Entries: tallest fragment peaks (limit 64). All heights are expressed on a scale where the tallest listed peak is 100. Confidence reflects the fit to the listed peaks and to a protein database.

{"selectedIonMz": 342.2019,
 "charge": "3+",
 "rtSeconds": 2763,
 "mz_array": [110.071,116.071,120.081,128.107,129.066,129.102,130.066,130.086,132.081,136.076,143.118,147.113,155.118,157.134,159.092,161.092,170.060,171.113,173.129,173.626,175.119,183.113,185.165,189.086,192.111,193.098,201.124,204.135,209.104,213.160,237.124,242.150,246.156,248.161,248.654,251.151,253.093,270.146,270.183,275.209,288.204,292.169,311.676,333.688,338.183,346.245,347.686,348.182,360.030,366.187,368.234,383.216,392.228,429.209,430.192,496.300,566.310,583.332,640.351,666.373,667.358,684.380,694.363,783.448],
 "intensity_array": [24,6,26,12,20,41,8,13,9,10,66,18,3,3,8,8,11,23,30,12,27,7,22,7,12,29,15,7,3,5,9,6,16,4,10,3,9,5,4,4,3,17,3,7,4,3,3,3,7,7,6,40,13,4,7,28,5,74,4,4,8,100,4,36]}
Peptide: AGIVTSLHAR
Match confidence: 99%
PTMs: none | Chemical formula: C44H77N15O13 | Calculated mass: 1023.5825 Da | Mass error: +1.3 ppm | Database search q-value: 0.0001 | From protein: DNA replication licensing factor MCM2 (A0A8R2QSX5) | Protein positions: 592-601 | Protein's organism: Bombyx mori | Precursor neutral mass: 1023.584 Da | Residues the ladder does not order: A1-G2
Peak labels: 110.071: imm. H, 129.066: b2, 143.118: int. GI-CO, 161.092: int. TS-CO, 171.113: int. GI, 173.129: int. VT-CO, 175.119: y1, 183.113: int. VT-H2O, 185.165: int. IV-CO, 189.086: int. TS, 192.111: y3²⁺, 201.124: int. VT, 209.104: int. HA, 213.160: int. IV, 242.150: b3, 246.156: y2, 248.654: y4²⁺, 251.151: int. LH, 270.183: int. GIV, 292.169: y5²⁺, 333.688: y6-H2O²⁺, 338.183: int. SLH, 366.187: y3-NH3, 383.216: y3, 392.228: y7²⁺, 496.300: y4, 566.310: y5-NH3, 583.332: y5, 666.373: y6-H2O, 667.358: y6-NH3, 684.380: y6, 783.448: y7

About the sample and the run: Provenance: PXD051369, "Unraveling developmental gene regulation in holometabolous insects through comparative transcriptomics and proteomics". The sample analysed here came from Bombyx mori. Conditions of this sample: material: whole animal; time: egg, freshly laid (white); stage: egg. Digest: trypsin. The instrument in this experiment was Orbitrap Exploris 480; ions were fragmented by HCD.